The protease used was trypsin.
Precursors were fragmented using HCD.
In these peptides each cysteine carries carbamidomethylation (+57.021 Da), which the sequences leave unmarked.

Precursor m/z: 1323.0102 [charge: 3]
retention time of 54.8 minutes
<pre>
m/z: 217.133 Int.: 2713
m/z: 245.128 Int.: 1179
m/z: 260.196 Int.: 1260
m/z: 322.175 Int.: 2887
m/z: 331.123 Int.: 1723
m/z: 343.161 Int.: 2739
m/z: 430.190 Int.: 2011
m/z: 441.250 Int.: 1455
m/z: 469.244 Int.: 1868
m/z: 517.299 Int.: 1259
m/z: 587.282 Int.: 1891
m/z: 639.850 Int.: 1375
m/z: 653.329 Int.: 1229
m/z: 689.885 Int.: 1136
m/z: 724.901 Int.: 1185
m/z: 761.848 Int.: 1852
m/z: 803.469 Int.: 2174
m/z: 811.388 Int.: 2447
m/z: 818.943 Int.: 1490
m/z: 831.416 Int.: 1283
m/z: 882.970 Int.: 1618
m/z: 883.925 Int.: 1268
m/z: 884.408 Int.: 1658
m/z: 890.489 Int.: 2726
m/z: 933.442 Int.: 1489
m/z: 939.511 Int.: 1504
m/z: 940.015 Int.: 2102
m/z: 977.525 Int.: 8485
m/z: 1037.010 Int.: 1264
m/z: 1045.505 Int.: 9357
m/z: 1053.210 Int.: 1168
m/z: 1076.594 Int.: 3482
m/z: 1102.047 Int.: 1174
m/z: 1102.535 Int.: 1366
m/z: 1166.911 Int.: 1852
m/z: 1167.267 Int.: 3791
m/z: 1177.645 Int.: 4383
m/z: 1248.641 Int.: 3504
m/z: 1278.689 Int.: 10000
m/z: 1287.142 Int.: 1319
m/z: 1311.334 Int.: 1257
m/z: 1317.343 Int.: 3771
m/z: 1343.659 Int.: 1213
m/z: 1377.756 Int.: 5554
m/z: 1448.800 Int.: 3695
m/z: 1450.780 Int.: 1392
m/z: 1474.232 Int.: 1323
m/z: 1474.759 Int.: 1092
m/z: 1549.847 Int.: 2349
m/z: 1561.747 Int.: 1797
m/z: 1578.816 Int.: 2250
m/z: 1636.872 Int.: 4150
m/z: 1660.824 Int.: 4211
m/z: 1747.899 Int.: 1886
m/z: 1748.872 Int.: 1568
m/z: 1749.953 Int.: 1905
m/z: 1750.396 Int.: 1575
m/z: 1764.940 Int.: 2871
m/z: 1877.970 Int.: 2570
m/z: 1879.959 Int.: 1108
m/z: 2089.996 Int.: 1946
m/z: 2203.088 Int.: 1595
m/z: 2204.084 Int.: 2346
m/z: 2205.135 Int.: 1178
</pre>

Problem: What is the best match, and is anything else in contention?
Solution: {"[-17.0265]-QIPFPSGTPLHANSMVSENVIQSTAVTTVSSGTKEQIK": "99%"}

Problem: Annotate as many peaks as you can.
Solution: [(260.20, "y2"), (517.30, "y4"), (803.47, "y7"), (890.49, "y8"), (977.53, "y9"), (1076.59, "y10"), (1177.65, "y11"), (1278.69, "y12"), (639.85, "y12 2+"), (1377.76, "y13"), (1448.80, "y14"), (724.90, "y14 2+"), (1549.85, "y15"), (1636.87, "y16"), (818.94, "y16 2+"), (1764.94, "y17"), (882.97, "y17 2+"), (939.51, "y18 2+"), (1578.82, "y30 2+"), (322.18, "b3"), (469.24, "b4"), (653.33, "b6"), (811.39, "b8"), (1343.66, "b13"), (1561.75, "b15"), (1660.82, "b16"), (2090.00, "b20"), (1045.51, "b20 2+"), (2203.09, "b21"), (1102.05, "b21 2+"), (1747.90, "y17-NH3"), (441.25, "a4"), (1317.34, "parent-NH3 3+"), (217.13, "int(PF-CO)"), (245.13, "int(PF)"), (331.12, "int(SEN)"), (343.16, "int(ENV)"), (430.19, "int(VSEN)"), (587.28, "int(PFPSGT)"), (940.02, "y18 2+ isotope"), (2204.08, "b21 isotope")]